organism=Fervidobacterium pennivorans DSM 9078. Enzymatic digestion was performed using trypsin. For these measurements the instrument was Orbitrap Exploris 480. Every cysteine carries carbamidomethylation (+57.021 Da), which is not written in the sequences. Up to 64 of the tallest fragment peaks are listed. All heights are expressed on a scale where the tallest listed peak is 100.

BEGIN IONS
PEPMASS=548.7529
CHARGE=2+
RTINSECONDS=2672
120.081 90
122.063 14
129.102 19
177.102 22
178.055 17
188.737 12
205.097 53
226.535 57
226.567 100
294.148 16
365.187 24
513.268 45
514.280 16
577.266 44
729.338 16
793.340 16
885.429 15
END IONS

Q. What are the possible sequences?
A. FGVTDPDAM[+15.9949]K
Estimated probability: 99%

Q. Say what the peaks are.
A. immonium F 120.08; y(1)-H2O 129.10; a(2) 177.10; b(2) 205.10; y(2) 294.15; y(3) 365.19; y(5)-CH4SO 513.27; y(5) 577.27; y(7)-CH4SO 729.34; y(7) 793.34; y(9)-CH4SO 885.43

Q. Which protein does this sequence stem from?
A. methylmalonyl-CoA mutase (Ferpe_2025, H9UEX9), residues 310 to 319.